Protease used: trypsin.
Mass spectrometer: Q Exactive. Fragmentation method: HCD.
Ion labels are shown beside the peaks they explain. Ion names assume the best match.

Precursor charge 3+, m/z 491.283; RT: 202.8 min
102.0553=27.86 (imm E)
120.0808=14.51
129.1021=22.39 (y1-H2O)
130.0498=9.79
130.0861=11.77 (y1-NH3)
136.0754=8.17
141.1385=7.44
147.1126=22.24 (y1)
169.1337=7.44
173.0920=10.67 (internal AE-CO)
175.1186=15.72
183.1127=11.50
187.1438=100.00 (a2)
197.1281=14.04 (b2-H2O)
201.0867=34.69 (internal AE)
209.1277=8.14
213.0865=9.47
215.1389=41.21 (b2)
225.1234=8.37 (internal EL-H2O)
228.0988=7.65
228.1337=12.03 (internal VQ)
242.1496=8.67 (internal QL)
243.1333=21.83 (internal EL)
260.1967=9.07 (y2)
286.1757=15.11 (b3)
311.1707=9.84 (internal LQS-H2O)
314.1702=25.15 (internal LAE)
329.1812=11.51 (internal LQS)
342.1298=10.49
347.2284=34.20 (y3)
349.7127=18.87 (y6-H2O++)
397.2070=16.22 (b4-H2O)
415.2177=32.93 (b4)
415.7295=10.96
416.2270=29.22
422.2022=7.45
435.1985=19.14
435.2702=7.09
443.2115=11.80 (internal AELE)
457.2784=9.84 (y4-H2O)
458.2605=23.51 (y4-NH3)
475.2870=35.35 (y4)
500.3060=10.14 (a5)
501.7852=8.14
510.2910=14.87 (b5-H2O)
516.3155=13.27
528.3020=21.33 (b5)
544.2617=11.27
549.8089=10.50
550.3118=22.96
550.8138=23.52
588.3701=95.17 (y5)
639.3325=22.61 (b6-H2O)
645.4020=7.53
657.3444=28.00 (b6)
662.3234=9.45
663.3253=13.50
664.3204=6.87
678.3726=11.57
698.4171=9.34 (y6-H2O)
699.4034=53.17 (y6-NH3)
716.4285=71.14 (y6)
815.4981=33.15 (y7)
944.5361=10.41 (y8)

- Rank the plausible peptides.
  TLAELEVQLQSLK
Confidence in the match: firm

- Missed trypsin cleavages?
  No missed cleavages.

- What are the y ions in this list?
  y1, y2, y3, y4, y5, y6, y7 and y8.

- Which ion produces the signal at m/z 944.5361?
  What appears at m/z 944.5361 is y8, namely the last 8 residues (EVQLQSLK), charge 1+.